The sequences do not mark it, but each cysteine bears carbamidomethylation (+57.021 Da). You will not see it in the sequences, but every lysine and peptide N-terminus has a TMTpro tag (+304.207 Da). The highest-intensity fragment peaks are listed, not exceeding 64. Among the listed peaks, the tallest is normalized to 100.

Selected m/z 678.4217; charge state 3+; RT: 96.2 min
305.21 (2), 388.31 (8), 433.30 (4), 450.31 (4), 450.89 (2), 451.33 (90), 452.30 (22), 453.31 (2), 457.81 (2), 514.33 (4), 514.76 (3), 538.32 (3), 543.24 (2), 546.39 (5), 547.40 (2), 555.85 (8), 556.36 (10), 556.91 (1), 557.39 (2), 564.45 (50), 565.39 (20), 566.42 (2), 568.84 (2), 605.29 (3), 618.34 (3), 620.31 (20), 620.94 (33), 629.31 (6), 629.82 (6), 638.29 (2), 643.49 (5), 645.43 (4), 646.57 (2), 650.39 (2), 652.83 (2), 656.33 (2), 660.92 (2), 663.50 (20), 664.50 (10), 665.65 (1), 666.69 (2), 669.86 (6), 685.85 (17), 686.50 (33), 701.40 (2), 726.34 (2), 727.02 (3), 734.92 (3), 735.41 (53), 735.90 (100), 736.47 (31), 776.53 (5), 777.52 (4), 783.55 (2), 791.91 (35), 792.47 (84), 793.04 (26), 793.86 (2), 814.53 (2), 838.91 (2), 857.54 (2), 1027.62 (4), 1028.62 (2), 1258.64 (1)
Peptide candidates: {"QPVDLGLTEIVLK": "confident"}
Modifications: only the fixed ones | Chemical formula: C81[13C]14H163N17[15N]4O26 | Calculated mass: 2032.2429 Da | Mass error: +0.2 ppm | Intensity explained: 53% | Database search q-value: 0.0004 | Source protein: Chromosomal replication initiator protein DnaA (dnaA, A0A291QBA1) | Location: 481-493 | Protein's organism: Streptomyces formicae | Measured neutral mass: 2032.243 Da | Order not shown by the fragments: Q1-L5, T8-E9
Explained peaks:
305.21 2 n/a
388.31 8 n/a
433.30 4 n/a
450.31 4 n/a
450.89 2 n/a
451.33 90 y1
452.30 22 y1 iso1
453.31 2 n/a
457.81 2 b6++
514.33 4 b7++
514.76 3 n/a
538.32 3 n/a
543.24 2 n/a
546.39 5 y2-H2O
547.40 2 y2-H2O iso1
555.85 8 b8-H2O++
556.36 10 n/a
556.91 1 n/a
557.39 2 n/a
564.45 50 y2
565.39 20 y2 iso1
566.42 2 n/a
568.84 2 n/a
605.29 3 n/a
618.34 3 n/a
620.31 20 b9-H2O++
620.94 33 n/a
629.31 6 n/a
629.82 6 n/a
638.29 2 n/a
643.49 5 n/a
645.43 4 n/a
646.57 2 n/a
650.39 2 n/a
652.83 2 n/a
656.33 2 n/a
660.92 2 n/a
663.50 20 y3
664.50 10 y3 iso1
665.65 1 n/a
666.69 2 n/a
669.86 6 n/a
685.85 17 b10++
686.50 33 n/a
701.40 2 n/a
726.34 2 n/a
727.02 3 n/a
734.92 3 n/a
735.41 53 n/a
735.90 100 b11++
736.47 31 n/a
776.53 5 y4
777.52 4 n/a
783.55 2 n/a
791.91 35 b12++
792.47 84 n/a
793.04 26 n/a
793.86 2 n/a
814.53 2 n/a
838.91 2 n/a
857.54 2 b5
1027.62 4 b7
1028.62 2 b7 iso1
1258.64 1 n/a

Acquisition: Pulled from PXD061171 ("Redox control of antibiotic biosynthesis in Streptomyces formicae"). Sample from Streptomyces formicae. The protease used was trypsin. MS/MS on Orbitrap Eclipse, fragmentation by CID. Expect fragment mass errors of up to 0.5 m/z.